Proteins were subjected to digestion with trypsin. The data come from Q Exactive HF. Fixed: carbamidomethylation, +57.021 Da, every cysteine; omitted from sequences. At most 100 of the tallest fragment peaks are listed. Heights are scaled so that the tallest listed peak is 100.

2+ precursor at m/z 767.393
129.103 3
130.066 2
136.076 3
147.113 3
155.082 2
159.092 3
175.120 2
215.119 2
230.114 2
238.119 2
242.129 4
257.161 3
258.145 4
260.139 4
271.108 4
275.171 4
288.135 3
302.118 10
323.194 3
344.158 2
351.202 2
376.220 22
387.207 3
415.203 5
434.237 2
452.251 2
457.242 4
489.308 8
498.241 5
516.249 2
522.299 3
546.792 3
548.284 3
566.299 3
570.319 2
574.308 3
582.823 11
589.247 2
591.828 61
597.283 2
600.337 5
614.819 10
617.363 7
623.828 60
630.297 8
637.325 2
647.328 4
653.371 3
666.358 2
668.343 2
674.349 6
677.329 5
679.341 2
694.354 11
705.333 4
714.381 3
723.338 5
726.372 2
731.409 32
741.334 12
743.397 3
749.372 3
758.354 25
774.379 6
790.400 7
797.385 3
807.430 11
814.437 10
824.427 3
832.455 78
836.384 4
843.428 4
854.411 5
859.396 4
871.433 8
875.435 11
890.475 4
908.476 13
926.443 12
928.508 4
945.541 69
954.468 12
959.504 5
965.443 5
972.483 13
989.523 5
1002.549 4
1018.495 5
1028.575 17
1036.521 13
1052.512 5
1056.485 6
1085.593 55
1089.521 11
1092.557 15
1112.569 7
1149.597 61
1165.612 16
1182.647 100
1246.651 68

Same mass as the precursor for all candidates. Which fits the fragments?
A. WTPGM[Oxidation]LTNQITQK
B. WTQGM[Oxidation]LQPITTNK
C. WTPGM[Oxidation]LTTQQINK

Choice A (WTPGM[Oxidation]LTNQITQK).

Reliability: 99%
What each peak is: 147.11 -> y1 | 275.17 -> y2 | 376.22 -> y3 | 489.31 -> y4 | 617.36 -> y5 | 731.41 -> y6 | 832.46 -> y7 | 945.54 -> y8 | 546.79 -> y9++ | 1149.60 -> y10 | 1246.65 -> y11 | 623.83 -> y11++ | 674.35 -> y12++ | 288.14 -> b2 | 589.25 -> b5 | 129.10 -> y1-H2O | 257.16 -> y2-H2O | 258.15 -> y2-NH3 | 600.34 -> y5-NH3 | 714.38 -> y6-NH3 | 814.44 -> y7-H2O | 928.51 -> y8-NH3 | 1028.58 -> y9-CH4SO | 1085.59 -> y10-CH4SO | 566.30 -> y10-H2O++ | 1182.65 -> y11-CH4SO | 591.83 -> y11-CH4SO++ | 614.82 -> y11-H2O++ | 260.14 -> a2 | 155.08 -> internal PG | 230.11 -> internal TQ | 302.12 -> internal PGM[Oxidation] | 344.16 -> internal TNQ | 415.20 -> internal PGM[Oxidation]L | 457.24 -> internal LTNQ | 516.25 -> internal PGM[Oxidation]LT | 630.30 -> internal PGM[Oxidation]LTN | 159.09 -> imm W